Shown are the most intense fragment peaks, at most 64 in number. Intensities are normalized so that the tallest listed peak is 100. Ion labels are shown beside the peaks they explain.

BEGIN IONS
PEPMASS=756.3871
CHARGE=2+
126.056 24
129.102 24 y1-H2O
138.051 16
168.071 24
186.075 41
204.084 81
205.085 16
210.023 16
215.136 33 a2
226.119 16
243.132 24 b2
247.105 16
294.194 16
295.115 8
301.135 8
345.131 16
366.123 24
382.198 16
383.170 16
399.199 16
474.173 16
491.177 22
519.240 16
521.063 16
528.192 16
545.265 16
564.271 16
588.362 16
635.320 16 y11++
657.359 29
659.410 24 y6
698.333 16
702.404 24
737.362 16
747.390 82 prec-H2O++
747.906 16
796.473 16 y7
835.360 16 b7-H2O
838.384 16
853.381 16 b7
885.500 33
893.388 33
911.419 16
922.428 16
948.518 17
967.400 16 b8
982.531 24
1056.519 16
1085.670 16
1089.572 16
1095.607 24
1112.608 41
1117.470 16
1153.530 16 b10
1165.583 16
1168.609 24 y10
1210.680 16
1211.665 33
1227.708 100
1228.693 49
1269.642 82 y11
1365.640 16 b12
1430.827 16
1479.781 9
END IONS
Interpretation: EITDQEHNVSVLK (98%)
Calculated monoisotopic mass: 1510.7627 Da
Precursor error: -2.0 ppm
Share of listed intensity explained: 26%
Cleavages seen: 7 of 12
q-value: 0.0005
Observed mass: 1510.760 Da

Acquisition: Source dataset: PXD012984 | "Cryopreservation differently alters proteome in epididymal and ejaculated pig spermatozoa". The analysed material came from Sus scrofa domesticus. The study compares the proteome of fresh and frozen-thawed boar spermatozoa taken from the cauda epididymis and from the ejaculate of the same boars, which differ in how well they survive freezing. Four sperm sources (fresh and frozen-thawed, epididymal and ejaculated) were quantified by SWATH with three technical replicates each. Recorded for this sample: material: spermatozoa. Digested with trypsin. The instrument used was TripleTOF 5600.